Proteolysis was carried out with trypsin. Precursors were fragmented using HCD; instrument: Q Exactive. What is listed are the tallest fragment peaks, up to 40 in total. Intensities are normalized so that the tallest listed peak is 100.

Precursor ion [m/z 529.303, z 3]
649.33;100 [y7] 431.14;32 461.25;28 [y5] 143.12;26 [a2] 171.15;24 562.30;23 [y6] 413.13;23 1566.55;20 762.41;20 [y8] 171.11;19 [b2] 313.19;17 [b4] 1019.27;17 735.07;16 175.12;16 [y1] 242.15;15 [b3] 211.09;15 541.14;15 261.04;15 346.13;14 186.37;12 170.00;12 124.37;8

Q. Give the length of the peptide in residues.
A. 17 amino acid residues.

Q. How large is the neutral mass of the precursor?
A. 1584.887 Da; that is (m/z − 1.00728) times 3.

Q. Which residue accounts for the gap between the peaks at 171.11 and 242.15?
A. Taking the difference yields 71.04, in agreement with alanine (A), residue mass 71.04.

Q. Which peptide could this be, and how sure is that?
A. GLAALGVEILSTGGTAR - confident, 99%